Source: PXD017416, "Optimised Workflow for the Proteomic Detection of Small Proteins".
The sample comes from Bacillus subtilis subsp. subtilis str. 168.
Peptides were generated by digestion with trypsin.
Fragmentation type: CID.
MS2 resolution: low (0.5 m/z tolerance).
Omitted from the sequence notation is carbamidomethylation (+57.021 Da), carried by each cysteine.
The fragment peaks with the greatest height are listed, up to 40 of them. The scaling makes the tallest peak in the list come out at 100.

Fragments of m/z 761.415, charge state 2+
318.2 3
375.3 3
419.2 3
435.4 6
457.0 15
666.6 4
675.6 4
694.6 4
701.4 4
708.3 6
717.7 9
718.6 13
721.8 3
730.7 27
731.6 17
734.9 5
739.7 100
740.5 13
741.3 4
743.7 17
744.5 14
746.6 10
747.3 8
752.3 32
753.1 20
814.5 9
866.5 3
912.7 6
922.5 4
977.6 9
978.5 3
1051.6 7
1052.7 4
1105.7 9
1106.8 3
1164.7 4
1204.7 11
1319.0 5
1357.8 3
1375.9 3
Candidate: (carb)-LVARMSLYQVNGK
Estimated probability: 0.70
Precursor neutral mass: 1520.815 Da
Peak identities:
318.2 → y3
701.4 → b6
708.3 → y6
752.3 → precursor-H2O²⁺
814.5 → b7
977.6 → b8
978.5 → b8 isotope
1105.7 → b9
1106.8 → b9 isotope
1204.7 → b10
1357.8 → b12-H2O
1375.9 → b12